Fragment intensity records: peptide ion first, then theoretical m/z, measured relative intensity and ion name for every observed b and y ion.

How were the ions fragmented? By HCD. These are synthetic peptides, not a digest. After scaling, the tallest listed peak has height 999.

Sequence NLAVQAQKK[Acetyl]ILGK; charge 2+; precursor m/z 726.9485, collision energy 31
productMz:147.113; abundance:90; annotation:y1 | productMz:204.134; abundance:400; annotation:y2 | productMz:228.134; abundance:929; annotation:b2 | productMz:299.171; abundance:999; annotation:b3 | productMz:317.218; abundance:380; annotation:y3
productMz:398.240; abundance:200; annotation:b4 | productMz:430.302; abundance:110; annotation:y4 | productMz:512.301; abundance:130; annotation:b9^2+ | productMz:526.298; abundance:50; annotation:b5 | productMz:528.332; abundance:100; annotation:y9^2+
productMz:568.843; abundance:10; annotation:b10^2+ | productMz:577.866; abundance:260; annotation:y10^2+ | productMz:597.336; abundance:80; annotation:b6 | productMz:600.408; abundance:180; annotation:y5 | productMz:613.385; abundance:519; annotation:y11^2+
productMz:669.927; abundance:130; annotation:y12^2+ | productMz:728.503; abundance:150; annotation:y6 | productMz:853.489; abundance:30; annotation:b8 | productMz:856.561; abundance:190; annotation:y7 | productMz:927.599; abundance:509; annotation:y8
productMz:1023.595; abundance:210; annotation:b9 | productMz:1055.657; abundance:569; annotation:y9 | productMz:1136.679; abundance:180; annotation:b10 | productMz:1154.726; abundance:440; annotation:y10 | productMz:1225.763; abundance:370; annotation:y11
productMz:1249.763; abundance:110; annotation:b11

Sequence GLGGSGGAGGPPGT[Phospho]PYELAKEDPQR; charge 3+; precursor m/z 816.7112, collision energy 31
productMz:171.113; abundance:140; annotation:b2 | productMz:175.119; abundance:150; annotation:y1 | productMz:400.230; abundance:999; annotation:y3 | productMz:429.209; abundance:150; annotation:b6 | productMz:478.762; abundance:70; annotation:y8^2+
productMz:515.257; abundance:100; annotation:y4 | productMz:557.268; abundance:80; annotation:b8 | productMz:624.815; abundance:539; annotation:y10^2+ | productMz:644.300; abundance:130; annotation:y5 | productMz:671.311; abundance:70; annotation:b10
productMz:673.341; abundance:380; annotation:y11^2+ | productMz:768.363; abundance:60; annotation:b11 | productMz:772.395; abundance:180; annotation:y6 | productMz:843.432; abundance:190; annotation:y7 | productMz:889.411; abundance:559; annotation:y15^2+
productMz:917.922; abundance:110; annotation:y16^2+ | productMz:946.433; abundance:430; annotation:y17^2+ | productMz:956.516; abundance:270; annotation:y8 | productMz:1010.462; abundance:90; annotation:y19^2+ | productMz:1085.559; abundance:120; annotation:y9
productMz:1345.675; abundance:400; annotation:y11

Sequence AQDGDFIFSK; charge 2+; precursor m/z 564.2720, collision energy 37
productMz:147.113; abundance:240; annotation:y1 | productMz:200.103; abundance:470; annotation:b2 | productMz:234.145; abundance:579; annotation:y2 | productMz:315.130; abundance:60; annotation:b3 | productMz:381.213; abundance:999; annotation:y3
productMz:494.297; abundance:220; annotation:y4 | productMz:641.366; abundance:160; annotation:y5 | productMz:756.393; abundance:30; annotation:y6 | productMz:813.414; abundance:130; annotation:y7 | productMz:928.441; abundance:240; annotation:y8

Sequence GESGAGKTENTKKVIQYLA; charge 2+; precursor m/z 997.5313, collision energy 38
productMz:187.071; abundance:999; annotation:b2 | productMz:203.139; abundance:260; annotation:y2 | productMz:274.103; abundance:130; annotation:b3 | productMz:331.125; abundance:260; annotation:b4 | productMz:402.162; abundance:440; annotation:b5
productMz:459.183; abundance:170; annotation:b6 | productMz:587.278; abundance:240; annotation:b7 | productMz:644.828; abundance:220; annotation:b13^2+ | productMz:688.326; abundance:350; annotation:b8 | productMz:694.362; abundance:290; annotation:b14^2+
productMz:750.904; abundance:150; annotation:b15^2+ | productMz:817.369; abundance:260; annotation:b9 | productMz:931.412; abundance:200; annotation:b10 | productMz:1032.459; abundance:310; annotation:b11 | productMz:1160.554; abundance:410; annotation:b12
productMz:1288.649; abundance:310; annotation:b13

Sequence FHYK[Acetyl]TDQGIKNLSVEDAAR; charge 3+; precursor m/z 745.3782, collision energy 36
productMz:175.119; abundance:270; annotation:y1 | productMz:285.135; abundance:999; annotation:b2 | productMz:317.193; abundance:589; annotation:y3 | productMz:432.220; abundance:260; annotation:y4 | productMz:448.198; abundance:380; annotation:b3
productMz:561.263; abundance:290; annotation:y5 | productMz:660.331; abundance:300; annotation:y6 | productMz:747.363; abundance:769; annotation:y7 | productMz:834.378; abundance:100; annotation:b6 | productMz:860.447; abundance:629; annotation:y8
productMz:974.490; abundance:849; annotation:y9 | productMz:975.500; abundance:330; annotation:y17^2+ | productMz:1019.458; abundance:300; annotation:b8 | productMz:1102.585; abundance:579; annotation:y10 | productMz:1272.691; abundance:150; annotation:y12

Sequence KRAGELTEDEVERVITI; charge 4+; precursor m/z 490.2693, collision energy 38
productMz:132.102; abundance:819; annotation:y1 | productMz:233.150; abundance:420; annotation:y2 | productMz:271.656; abundance:40; annotation:b5^2+ | productMz:285.203; abundance:30; annotation:b2 | productMz:328.198; abundance:110; annotation:b6^2+
productMz:378.722; abundance:140; annotation:b7^2+ | productMz:443.243; abundance:140; annotation:b8^2+ | productMz:500.757; abundance:340; annotation:b9^2+ | productMz:505.258; abundance:400; annotation:b13^3+ | productMz:542.305; abundance:380; annotation:b5
productMz:565.278; abundance:130; annotation:b10^2+ | productMz:601.403; abundance:50; annotation:y5 | productMz:655.389; abundance:260; annotation:b6 | productMz:730.446; abundance:240; annotation:y6 | productMz:757.384; abundance:999; annotation:b13^2+
productMz:806.918; abundance:230; annotation:b14^2+ | productMz:829.514; abundance:40; annotation:y7 | productMz:863.460; abundance:80; annotation:b15^2+ | productMz:885.479; abundance:100; annotation:b8 | productMz:1000.506; abundance:120; annotation:b9
productMz:1129.548; abundance:40; annotation:b10

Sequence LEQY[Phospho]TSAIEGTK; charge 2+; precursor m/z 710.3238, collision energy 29
productMz:147.113; abundance:130; annotation:y1 | productMz:243.134; abundance:440; annotation:b2 | productMz:248.160; abundance:80; annotation:y2 | productMz:305.182; abundance:430; annotation:y3 | productMz:371.193; abundance:230; annotation:b3
productMz:434.225; abundance:639; annotation:y4 | productMz:547.309; abundance:330; annotation:y5 | productMz:589.260; abundance:999; annotation:y10^2+ | productMz:614.222; abundance:160; annotation:b4 | productMz:618.346; abundance:240; annotation:y6
productMz:653.782; abundance:120; annotation:y11^2+ | productMz:705.378; abundance:500; annotation:y7 | productMz:806.425; abundance:689; annotation:y8 | productMz:873.339; abundance:60; annotation:b7 | productMz:986.423; abundance:20; annotation:b8
productMz:1049.455; abundance:739; annotation:y9 | productMz:1177.514; abundance:330; annotation:y10 | productMz:1306.556; abundance:20; annotation:y11

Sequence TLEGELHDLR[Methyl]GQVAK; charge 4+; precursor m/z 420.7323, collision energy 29
productMz:147.113; abundance:370; annotation:y1 | productMz:215.139; abundance:400; annotation:b2 | productMz:218.150; abundance:140; annotation:y2 | productMz:346.533; abundance:110; annotation:y9^3+ | productMz:384.228; abundance:120; annotation:y10^3+
productMz:393.253; abundance:999; annotation:y7^2+ | productMz:446.249; abundance:370; annotation:y12^3+ | productMz:450.767; abundance:280; annotation:y8^2+ | productMz:519.296; abundance:699; annotation:y9^2+ | productMz:526.958; abundance:40; annotation:y14^3+
productMz:575.838; abundance:440; annotation:y10^2+ | productMz:640.359; abundance:110; annotation:y11^2+ | productMz:668.870; abundance:539; annotation:y12^2+ | productMz:733.392; abundance:210; annotation:y13^2+ | productMz:900.526; abundance:40; annotation:y8

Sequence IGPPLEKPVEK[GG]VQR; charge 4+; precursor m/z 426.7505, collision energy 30
productMz:171.113; abundance:120; annotation:b2 | productMz:175.119; abundance:80; annotation:y1 | productMz:268.166; abundance:10; annotation:b3 | productMz:303.178; abundance:150; annotation:y2 | productMz:322.696; abundance:10; annotation:y4^2+
productMz:365.218; abundance:30; annotation:b4 | productMz:402.246; abundance:160; annotation:y3 | productMz:478.302; abundance:10; annotation:b5 | productMz:479.612; abundance:190; annotation:y11^3+ | productMz:485.277; abundance:110; annotation:y7^2+
productMz:511.963; abundance:330; annotation:y12^3+ | productMz:549.325; abundance:120; annotation:y8^2+ | productMz:613.846; abundance:90; annotation:y9^2+ | productMz:644.384; abundance:70; annotation:y4 | productMz:670.388; abundance:130; annotation:y10^2+
productMz:701.409; abundance:20; annotation:b12^2+ | productMz:718.915; abundance:999; annotation:y11^2+ | productMz:767.441; abundance:10; annotation:y12^2+ | productMz:773.426; abundance:80; annotation:y5 | productMz:872.495; abundance:30; annotation:y6
productMz:969.548; abundance:400; annotation:y7 | productMz:1097.643; abundance:20; annotation:y8 | productMz:1226.685; abundance:20; annotation:y9

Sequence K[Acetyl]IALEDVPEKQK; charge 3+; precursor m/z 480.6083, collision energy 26
productMz:147.113; abundance:40; annotation:y1 | productMz:202.137; abundance:10; annotation:y3^2+ | productMz:275.171; abundance:30; annotation:y2 | productMz:284.197; abundance:230; annotation:b2 | productMz:315.184; abundance:719; annotation:y5^2+
productMz:355.234; abundance:180; annotation:b3 | productMz:356.697; abundance:30; annotation:b6^2+ | productMz:364.719; abundance:340; annotation:y6^2+ | productMz:403.266; abundance:60; annotation:y3 | productMz:422.232; abundance:30; annotation:y7^2+
productMz:468.318; abundance:110; annotation:b4 | productMz:486.753; abundance:100; annotation:y8^2+ | productMz:532.309; abundance:80; annotation:y4 | productMz:543.295; abundance:160; annotation:y9^2+ | productMz:578.814; abundance:899; annotation:y10^2+
productMz:597.361; abundance:100; annotation:b5 | productMz:629.362; abundance:999; annotation:y5 | productMz:635.356; abundance:170; annotation:y11^2+ | productMz:712.388; abundance:549; annotation:b6 | productMz:728.430; abundance:50; annotation:y6
productMz:811.456; abundance:40; annotation:b7 | productMz:843.457; abundance:100; annotation:y7 | productMz:972.500; abundance:100; annotation:y8

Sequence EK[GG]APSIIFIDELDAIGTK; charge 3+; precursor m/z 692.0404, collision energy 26
productMz:147.113; abundance:40; annotation:y1 | productMz:248.160; abundance:40; annotation:y2 | productMz:305.182; abundance:230; annotation:y3 | productMz:370.701; abundance:30; annotation:b6^2+ | productMz:372.188; abundance:30; annotation:b2
productMz:418.266; abundance:70; annotation:y4 | productMz:427.243; abundance:270; annotation:b7^2+ | productMz:443.225; abundance:50; annotation:b3 | productMz:489.303; abundance:90; annotation:y5 | productMz:500.777; abundance:270; annotation:b8^2+
productMz:537.787; abundance:90; annotation:y10^2+ | productMz:557.319; abundance:70; annotation:b9^2+ | productMz:604.330; abundance:300; annotation:y6 | productMz:611.322; abundance:120; annotation:y11^2+ | productMz:614.832; abundance:40; annotation:b10^2+
productMz:627.310; abundance:30; annotation:b5 | productMz:667.864; abundance:20; annotation:y12^2+ | productMz:679.354; abundance:50; annotation:b11^2+ | productMz:717.414; abundance:260; annotation:y7 | productMz:740.394; abundance:539; annotation:b6
productMz:793.409; abundance:30; annotation:b13^2+ | productMz:828.928; abundance:20; annotation:b14^2+ | productMz:846.457; abundance:250; annotation:y8 | productMz:853.478; abundance:679; annotation:b7 | productMz:961.484; abundance:999; annotation:y9
productMz:1000.546; abundance:350; annotation:b8 | productMz:1074.568; abundance:390; annotation:y10 | productMz:1113.630; abundance:20; annotation:b9 | productMz:1221.636; abundance:270; annotation:y11 | productMz:1228.657; abundance:10; annotation:b10
productMz:1334.720; abundance:20; annotation:y12 | productMz:1357.700; abundance:20; annotation:b11

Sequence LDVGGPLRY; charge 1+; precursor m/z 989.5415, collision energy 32
productMz:338.182; abundance:10; annotation:y2 | productMz:442.230; abundance:10; annotation:b5 | productMz:539.282; abundance:20; annotation:b6 | productMz:548.319; abundance:20; annotation:y4 | productMz:605.341; abundance:10; annotation:y5
productMz:662.362; abundance:20; annotation:y6 | productMz:761.430; abundance:999; annotation:y7 | productMz:808.468; abundance:50; annotation:b8 | productMz:876.457; abundance:10; annotation:y8